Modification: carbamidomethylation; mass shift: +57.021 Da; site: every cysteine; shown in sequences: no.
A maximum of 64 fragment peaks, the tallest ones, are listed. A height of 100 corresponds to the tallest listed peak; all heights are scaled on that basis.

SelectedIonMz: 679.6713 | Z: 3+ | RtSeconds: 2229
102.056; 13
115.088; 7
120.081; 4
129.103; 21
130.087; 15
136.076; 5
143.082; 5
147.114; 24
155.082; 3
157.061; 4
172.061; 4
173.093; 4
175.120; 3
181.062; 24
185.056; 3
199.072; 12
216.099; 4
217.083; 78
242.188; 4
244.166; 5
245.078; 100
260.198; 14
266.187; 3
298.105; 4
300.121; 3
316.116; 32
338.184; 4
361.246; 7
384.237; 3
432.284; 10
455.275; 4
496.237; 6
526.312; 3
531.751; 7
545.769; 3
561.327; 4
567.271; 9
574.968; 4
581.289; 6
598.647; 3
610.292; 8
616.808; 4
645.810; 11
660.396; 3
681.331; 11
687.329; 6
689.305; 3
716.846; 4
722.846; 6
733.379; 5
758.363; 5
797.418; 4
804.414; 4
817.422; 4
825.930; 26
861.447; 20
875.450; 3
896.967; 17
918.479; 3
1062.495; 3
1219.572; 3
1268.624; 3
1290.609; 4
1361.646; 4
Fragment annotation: 147.114: y1 +K, 260.198: y2 +L, 361.246: y3 +T, 432.284: y4 +A, 561.327: y5 +E, 660.396: y6 +V, 918.479: y8 +EE, 797.418: y14^2, 825.930: y15^2 +G, 861.447: y16^2 +A, 896.967: y17^2 +A, 245.078: b2 +DE, 316.116: b3 +A, 689.305: b13^2, 129.103: y1-18, 130.087: y1-17, 242.188: y2-18, 817.422: y15-17^2, 298.105: b3-18, 217.083: a2, 115.088: AA-28 internal, 143.082: AA internal, 155.082: AT-18 internal, 173.093: AT internal, 384.237: GGLR internal, 102.056: E immonium
Peptide: DEAAGGLRPHDEEVEATLK - 99%
Formula: C85H137N25O33; Monoisotopic mass: 2035.9811 Da; Mass error: +5.4 ppm; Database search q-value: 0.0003; Source protein: Collagen type II alpha 1 chain (COL2A1, A0A5F5PIB7); Neutral mass: 2035.992 Da; Order taken from the database: D1-E2, G6-D11

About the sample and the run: This sample is of Equus caballus origin. Conditions of this sample: material: synovial fluid; extract: ProteoMiner depleted. Enzymatic digestion was performed using trypsin. What were the spectra measured on? Q Exactive.